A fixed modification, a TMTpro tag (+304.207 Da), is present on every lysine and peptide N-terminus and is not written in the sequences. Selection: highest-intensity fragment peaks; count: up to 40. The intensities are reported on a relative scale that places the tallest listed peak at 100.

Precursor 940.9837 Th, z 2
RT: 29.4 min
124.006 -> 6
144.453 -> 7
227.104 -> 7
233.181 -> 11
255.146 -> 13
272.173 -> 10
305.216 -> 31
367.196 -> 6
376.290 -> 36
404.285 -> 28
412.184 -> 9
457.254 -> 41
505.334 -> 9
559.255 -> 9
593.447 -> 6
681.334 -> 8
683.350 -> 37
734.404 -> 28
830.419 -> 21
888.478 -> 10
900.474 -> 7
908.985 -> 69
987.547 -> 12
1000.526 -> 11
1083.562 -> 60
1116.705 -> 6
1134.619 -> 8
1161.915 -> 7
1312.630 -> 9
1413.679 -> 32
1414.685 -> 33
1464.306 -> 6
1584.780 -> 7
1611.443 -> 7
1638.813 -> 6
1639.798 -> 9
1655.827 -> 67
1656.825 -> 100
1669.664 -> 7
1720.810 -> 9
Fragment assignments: 272.173 y2+ +PR, 457.254 y4+ +GQ, 683.350 y6+ +PE, 830.419 y7+ +F, 1000.526 y9+ +AV, 404.285 b1+ +V, 505.334 b2+ +T, 734.404 b5+ +GGD, 255.146 y2-NH3+, 1083.562 y10-CH4SO+, 1312.630 y13-CH4SO+, 1413.679 y14-CH4SO+, 888.478 b7-CH4SO+, 987.547 b8-CH4SO+, 1134.619 b9-CH4SO+, 376.290 a1+, 908.985 precursor-CH4SO++, 412.184 internal PEGQ, 305.216 cleaved tag, 1414.685 y14-CH4SO+ iso1
Putative peptide: VTGGDM[Oxidation]AVFPEGQPR
ID confidence: firm
Next best: none
Chemical formula: C75[13C]7H130N20[15N]2O26S
Calculated monoisotopic mass: 1879.9423 Da
Intensity explained: 63%
Bond coverage: 8 of 14
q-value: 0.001
Source protein: Papilin (Papln, Q9EPX2)
Location: 989-1003
Observed mass: 1879.953 Da
Order not shown by the fragments: G3-D5, A7-V8, P10-E11, G12-Q13, P14-R15

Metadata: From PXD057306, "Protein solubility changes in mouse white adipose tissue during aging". Organism(s): Mus musculus. Sample conditions: run type: fraction series; material: white adipose tissue; fraction: basic pH reverse phase fraction 26. Proteins were subjected to digestion with trypsin. Precursors were fragmented using HCD; instrument: Q Exactive HF.